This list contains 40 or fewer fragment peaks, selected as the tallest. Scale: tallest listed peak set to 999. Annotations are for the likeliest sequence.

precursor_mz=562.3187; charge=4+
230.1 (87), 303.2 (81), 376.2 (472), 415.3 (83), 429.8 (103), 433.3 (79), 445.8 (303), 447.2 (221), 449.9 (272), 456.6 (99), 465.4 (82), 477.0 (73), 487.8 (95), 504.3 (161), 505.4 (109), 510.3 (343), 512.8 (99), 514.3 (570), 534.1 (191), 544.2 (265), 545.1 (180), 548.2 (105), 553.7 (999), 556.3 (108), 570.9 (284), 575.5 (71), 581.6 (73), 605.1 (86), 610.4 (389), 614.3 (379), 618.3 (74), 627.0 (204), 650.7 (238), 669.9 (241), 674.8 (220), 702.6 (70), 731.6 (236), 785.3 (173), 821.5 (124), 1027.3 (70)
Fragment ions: y3²⁺ = 303.2, y1 = 376.2, y6²⁺ = 445.8, b6²⁺ = 449.9, y2 = 504.3, y7²⁺ = 510.3, b7²⁺ = 514.3, y8²⁺ = 553.7, b8²⁺ = 570.9, y3 or b9-H2O²⁺ = 605.1, y9²⁺ = 610.4, b9²⁺ = 614.3, b10-H2O²⁺ = 669.9, y10²⁺ = 674.8, y11²⁺ = 731.6, b5 = 785.3, b13²⁺ = 821.5, b7 = 1027.3
Peptide: (+229.16)-LAELELELSEGDITQK(+229.16) (confidence 99%)
Modified residues: a TMT 6/10/11-plex tag on the N-terminus and a TMT 6/10/11-plex tag on K16
Formula: C93[13C]8H170N20[15N]2O34
Monoisotopic mass: 2245.2459 Da
Precursor error: -0.1 ppm
Bond coverage: 9 of 15
Order not shown by the fragments: L1-E5, G11-I13

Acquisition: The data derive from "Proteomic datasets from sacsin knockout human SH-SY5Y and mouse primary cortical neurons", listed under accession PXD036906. Sampled organism(s): Mus musculus. For digestion, trypsin was used. The fragmentation method was CID. Fragments were measured at unit resolution, so match them within 0.5 m/z.